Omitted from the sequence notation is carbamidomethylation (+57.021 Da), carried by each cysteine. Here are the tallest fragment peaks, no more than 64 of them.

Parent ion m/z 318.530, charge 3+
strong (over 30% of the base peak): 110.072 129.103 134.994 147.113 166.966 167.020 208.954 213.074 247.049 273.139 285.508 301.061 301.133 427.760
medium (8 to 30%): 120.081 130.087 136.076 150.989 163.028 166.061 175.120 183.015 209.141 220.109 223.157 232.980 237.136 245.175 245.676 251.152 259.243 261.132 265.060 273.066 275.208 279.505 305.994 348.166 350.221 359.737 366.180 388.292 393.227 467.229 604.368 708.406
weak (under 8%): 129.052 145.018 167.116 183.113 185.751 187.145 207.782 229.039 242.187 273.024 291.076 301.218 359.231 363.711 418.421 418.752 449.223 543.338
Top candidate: VHLDTLKK (90%)
PTMs: none
Elemental formula: C43H76N12O12
Calculated monoisotopic mass: 952.5706 Da
Explained intensity: 38%
Backbone bonds with an ion: 7 of 7
Peak assignments: y1 +K 147.113 | y2 +K 275.208 | y3 +L 388.292 | y4++ +T 245.175 | y5 +D 604.368 | y6++ +L 359.231 | y7++ +H 427.760 | y7+++ 285.508 | b2 +VH 237.136 | b3 +L 350.221 | y1-H2O 129.103 | y1-NH3 130.087 | y7-H2O++ 418.752 | a2 209.141 | int. HLD 366.180 | int. HLDT 467.229 | immonium H 110.072

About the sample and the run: Source species: Homo sapiens. The method of fragmentation was HCD.